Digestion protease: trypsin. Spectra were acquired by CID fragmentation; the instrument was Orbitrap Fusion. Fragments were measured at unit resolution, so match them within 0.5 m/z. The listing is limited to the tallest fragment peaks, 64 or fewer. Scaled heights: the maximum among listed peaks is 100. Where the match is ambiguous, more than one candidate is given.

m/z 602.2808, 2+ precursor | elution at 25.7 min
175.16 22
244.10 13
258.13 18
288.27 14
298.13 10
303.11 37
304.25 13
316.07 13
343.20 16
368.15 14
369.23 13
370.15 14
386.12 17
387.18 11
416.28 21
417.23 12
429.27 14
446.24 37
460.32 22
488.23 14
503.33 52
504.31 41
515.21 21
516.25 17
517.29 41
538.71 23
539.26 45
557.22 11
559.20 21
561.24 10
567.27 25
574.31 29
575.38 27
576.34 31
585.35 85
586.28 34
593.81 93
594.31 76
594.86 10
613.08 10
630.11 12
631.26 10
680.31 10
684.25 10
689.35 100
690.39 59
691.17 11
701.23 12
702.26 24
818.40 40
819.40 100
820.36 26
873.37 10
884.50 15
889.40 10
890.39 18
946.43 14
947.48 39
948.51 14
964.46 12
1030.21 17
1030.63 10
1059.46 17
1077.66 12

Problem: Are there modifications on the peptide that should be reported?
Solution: No, there is none to report.

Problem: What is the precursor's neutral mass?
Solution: 1202.547 Da; that is (m/z − 1.00728) times 2.

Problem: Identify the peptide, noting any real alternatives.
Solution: AGEGAEDASIQR (99%)

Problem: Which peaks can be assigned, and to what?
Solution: 175.16 is y1, 258.13 is b3, 303.11 is y2, 368.15 is b5-H2O, 386.12 is b5, 416.28 is y3, 503.33 is y4, 515.21 is b6, 574.31 is y5, 630.11 is b7, 689.35 is y6, 690.39 is y6 13C, 701.23 is b8, 818.40 is y7, 873.37 is a10, 889.40 is y8, 946.43 is y9

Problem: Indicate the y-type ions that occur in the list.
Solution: y1, y2, y3, y4, y5, y6, y7, y8 and y9.